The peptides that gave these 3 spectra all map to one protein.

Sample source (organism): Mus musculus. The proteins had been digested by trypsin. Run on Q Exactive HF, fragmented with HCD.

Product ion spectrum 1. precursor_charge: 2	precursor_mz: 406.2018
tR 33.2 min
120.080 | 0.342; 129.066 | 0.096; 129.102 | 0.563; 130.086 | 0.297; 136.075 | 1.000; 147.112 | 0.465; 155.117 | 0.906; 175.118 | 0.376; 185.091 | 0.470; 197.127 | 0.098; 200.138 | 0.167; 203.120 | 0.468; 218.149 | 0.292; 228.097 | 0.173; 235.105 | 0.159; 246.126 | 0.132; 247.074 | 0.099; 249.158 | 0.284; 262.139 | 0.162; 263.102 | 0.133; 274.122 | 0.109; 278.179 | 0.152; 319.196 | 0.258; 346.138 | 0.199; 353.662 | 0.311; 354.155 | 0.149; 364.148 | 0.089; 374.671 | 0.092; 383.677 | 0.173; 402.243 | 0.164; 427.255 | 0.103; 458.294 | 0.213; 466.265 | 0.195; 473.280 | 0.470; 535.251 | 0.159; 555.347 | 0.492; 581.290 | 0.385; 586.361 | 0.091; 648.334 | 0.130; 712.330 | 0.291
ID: VMDFTAK (99%)
Fragment assignments: 147.11 [y1], 218.15 [y2], 319.20 [y3], 466.27 [y4], 581.29 [y5], 712.33 [y6], 346.14 [b3], 129.10 [y1-H2O], 130.09 [y1-NH3], 200.14 [y2-H2O], 203.12 [a2], 364.15 [int DFT], 120.08 [immonium F]

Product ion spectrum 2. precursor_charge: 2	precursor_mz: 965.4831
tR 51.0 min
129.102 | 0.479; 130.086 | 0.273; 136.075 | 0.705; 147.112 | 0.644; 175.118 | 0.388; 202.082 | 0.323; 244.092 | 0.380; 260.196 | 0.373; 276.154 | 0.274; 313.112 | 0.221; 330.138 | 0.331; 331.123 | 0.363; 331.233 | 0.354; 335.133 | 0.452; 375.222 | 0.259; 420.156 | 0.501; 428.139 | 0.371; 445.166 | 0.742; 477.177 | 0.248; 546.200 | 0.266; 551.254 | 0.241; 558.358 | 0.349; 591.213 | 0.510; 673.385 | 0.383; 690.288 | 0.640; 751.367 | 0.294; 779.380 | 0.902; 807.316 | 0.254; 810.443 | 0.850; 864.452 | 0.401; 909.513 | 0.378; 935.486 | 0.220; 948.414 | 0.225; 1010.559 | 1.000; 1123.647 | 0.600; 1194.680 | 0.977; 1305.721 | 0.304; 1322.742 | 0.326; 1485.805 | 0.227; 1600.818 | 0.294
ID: NSQDYQALTVHDNLAIK (99%)
Fragment assignments: 147.11 [y1], 260.20 [y2], 331.23 [y3], 558.36 [y5], 673.39 [y6], 810.44 [y7], 909.51 [y8], 1010.56 [y9], 1123.65 [y10], 1194.68 [y11], 1322.74 [y12], 1485.81 [y13], 1600.82 [y14], 202.08 [b2], 330.14 [b3], 445.17 [b4], 807.32 [b7], 129.10 [y1-H2O], 130.09 [y1-NH3], 1305.72 [y12-NH3], 313.11 [b3-NH3], 428.14 [b4-NH3], 244.09 [int QD], 331.12 [int SQD], 136.08 [immonium Y]

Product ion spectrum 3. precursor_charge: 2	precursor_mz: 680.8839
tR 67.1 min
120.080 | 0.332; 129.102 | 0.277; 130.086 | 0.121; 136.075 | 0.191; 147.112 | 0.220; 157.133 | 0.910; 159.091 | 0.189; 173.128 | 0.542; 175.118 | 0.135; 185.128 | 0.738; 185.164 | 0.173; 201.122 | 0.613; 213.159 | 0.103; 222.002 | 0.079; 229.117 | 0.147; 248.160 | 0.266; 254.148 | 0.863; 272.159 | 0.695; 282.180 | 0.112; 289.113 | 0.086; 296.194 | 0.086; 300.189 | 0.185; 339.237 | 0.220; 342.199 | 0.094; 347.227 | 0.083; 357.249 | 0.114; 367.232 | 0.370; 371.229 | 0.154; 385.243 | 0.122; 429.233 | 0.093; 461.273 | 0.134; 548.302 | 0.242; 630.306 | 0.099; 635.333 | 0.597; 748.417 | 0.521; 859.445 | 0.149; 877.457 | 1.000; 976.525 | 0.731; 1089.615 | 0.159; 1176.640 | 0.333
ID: ALSLVELSSNVTK (99%)
Fragment assignments: 147.11 [y1], 248.16 [y2], 347.23 [y3], 461.27 [y4], 548.30 [y5], 635.33 [y6], 748.42 [y7], 877.46 [y8], 976.53 [y9], 1089.62 [y10], 1176.64 [y11], 185.13 [b2], 272.16 [b3], 385.24 [b4], 129.10 [y1-H2O], 130.09 [y1-NH3], 859.45 [y8-H2O], 254.15 [b3-H2O], 367.23 [b4-H2O], 157.13 [a2], 357.25 [a4], 173.13 [int LS-CO], 185.16 [int LV-CO], 201.12 [int LS], 213.16 [int LV], 229.12 [int VE], 282.18 [int SLV-H2O], 289.11 [int SSN], 300.19 [int SLV], 342.20 [int LVE], 429.23 [int SLVE]

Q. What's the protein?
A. Non-SMC condensin I complex, subunit G (Ncapg, E9PWG6).

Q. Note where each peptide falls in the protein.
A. VMDFTAK (68-74), NSQDYQALTVHDNLAIK (815-831), ALSLVELSSNVTK (851-863).

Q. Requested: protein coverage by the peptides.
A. A total of 37 of 1004 residues (4%).